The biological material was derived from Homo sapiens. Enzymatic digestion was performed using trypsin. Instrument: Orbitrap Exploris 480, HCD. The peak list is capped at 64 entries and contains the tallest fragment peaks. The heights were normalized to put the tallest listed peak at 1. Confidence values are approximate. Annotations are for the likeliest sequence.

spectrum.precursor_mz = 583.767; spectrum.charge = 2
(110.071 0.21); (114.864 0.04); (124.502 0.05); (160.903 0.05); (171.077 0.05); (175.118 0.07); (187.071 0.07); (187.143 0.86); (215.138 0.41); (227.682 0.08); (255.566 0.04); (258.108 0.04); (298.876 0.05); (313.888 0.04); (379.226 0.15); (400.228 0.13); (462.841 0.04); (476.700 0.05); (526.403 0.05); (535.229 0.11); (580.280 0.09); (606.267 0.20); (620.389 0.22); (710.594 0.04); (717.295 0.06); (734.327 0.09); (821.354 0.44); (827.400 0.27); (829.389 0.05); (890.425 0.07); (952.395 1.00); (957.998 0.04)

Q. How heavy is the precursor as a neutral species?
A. 1165.519 Da, calculated as (m/z − 1.00728) × 2.

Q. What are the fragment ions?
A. 175.12 (y1 +R), 535.23 (y4 +C[+57.0215]AE), 606.27 (y5 +A), 734.33 (y6 +Q), 821.35 (y7 +S), 952.40 (y8 +M), 476.70 (y8^2+), 215.14 (b2 +TI), 717.30 (y6-NH3), 187.14 (a2)

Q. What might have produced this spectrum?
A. {"TIMSQAC[+57.0215]AER": "firm, 99%"}

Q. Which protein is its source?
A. Protein DDI1 homolog 1 (DDI1, Q8WTU0), residues 266 to 275; number of other genes with the same peptide: 1.

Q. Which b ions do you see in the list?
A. b2.